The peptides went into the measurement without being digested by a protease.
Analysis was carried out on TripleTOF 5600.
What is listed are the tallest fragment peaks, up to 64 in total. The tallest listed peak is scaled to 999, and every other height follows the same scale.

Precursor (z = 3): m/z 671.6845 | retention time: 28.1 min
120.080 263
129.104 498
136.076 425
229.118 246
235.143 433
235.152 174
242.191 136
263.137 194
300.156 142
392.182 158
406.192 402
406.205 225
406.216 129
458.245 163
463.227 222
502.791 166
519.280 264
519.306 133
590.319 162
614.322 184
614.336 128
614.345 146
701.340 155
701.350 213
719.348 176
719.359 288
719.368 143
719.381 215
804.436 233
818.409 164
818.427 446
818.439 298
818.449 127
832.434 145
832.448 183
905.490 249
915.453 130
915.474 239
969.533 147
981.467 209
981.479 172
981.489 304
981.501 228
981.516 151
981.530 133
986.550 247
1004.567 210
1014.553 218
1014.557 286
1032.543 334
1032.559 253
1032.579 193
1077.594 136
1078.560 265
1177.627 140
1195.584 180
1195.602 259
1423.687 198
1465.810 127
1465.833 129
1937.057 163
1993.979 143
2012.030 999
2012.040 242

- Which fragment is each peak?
  y4 406.192, y5 +I 519.280, y6 +A 590.319, y7 +E 719.359, y8 +V 818.427, y9 +Y 981.489, b5 614.322, b7 +FA 832.434, b9 +TV 1032.543, b10 +Y 1195.602, b12 +VE 1423.687, b14++ +AI 804.436, b17++ +KDS 969.533, y7-H2O 701.350, b8-H2O 915.474, b8-H2O++ 458.245, b9-H2O 1014.553, b10-H2O 1177.627, a9 1004.567, VEA internal 300.156, YVE internal 392.182, YVEA internal 463.227, immonium F 120.080, immonium Y 136.076

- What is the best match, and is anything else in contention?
  1) DRVKDFATVYVEAIKDSG - almost certain, 99%